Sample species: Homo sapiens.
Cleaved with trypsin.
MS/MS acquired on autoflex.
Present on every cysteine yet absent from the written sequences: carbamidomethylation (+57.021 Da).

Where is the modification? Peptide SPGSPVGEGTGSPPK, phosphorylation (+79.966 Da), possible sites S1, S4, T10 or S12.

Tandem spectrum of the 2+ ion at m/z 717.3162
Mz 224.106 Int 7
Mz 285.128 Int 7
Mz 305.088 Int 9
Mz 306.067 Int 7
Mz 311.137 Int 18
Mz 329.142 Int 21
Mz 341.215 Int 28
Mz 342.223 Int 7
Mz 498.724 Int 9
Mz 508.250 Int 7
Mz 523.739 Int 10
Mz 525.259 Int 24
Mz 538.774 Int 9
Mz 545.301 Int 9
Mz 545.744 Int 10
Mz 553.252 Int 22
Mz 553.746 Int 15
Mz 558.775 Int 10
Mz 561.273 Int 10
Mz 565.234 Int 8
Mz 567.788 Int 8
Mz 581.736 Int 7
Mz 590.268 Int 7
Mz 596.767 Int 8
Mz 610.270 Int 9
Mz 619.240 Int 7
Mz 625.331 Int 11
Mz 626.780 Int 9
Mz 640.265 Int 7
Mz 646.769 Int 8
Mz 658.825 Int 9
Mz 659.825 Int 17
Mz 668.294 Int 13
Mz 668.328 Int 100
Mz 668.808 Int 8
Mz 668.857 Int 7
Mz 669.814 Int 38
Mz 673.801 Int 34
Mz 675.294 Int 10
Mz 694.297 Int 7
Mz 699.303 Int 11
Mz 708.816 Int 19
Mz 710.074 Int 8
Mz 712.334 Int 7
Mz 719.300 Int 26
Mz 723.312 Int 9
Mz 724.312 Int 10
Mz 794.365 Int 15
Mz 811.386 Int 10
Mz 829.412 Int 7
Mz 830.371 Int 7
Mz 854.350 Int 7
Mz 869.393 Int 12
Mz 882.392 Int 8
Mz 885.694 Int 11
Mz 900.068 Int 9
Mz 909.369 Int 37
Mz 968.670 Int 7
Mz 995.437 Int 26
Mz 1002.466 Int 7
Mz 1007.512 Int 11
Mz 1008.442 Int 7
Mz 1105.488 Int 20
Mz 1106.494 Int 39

Ion evidence (y5+ at 565.234 and b10+ at 869.393) fits S12, not T10. Modification at S12 explains b6+ at 525.259, y11++ at 553.252 and y9+ at 909.369; modification at S4 does not. b6+ at 525.259, y14++ at 673.801 and y9+ at 909.369 can be matched with the modification on S12, but not with it on S1. Modification site S12, peptide SPGSPVGEGTGS[Phospho]PPK.

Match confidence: secure, 98%
Fragment ions: 341.22 y3+, 565.23 y5+, 723.31 y7+, 909.37 y9+, 1008.44 y10+, 1105.49 y11+, 553.25 y11++, 596.77 y12++, 673.80 y14++, 329.14 b4+, 525.26 b6+, 869.39 b10+, 625.33 y7-H3PO4+, 811.39 y9-H3PO4+, 1007.51 y11-H3PO4+, 224.11 b3-H2O+, 311.14 b4-H2O+, 995.44 b12-H3PO4+, 668.33 prec-H3PO4++, 708.82 prec-NH3++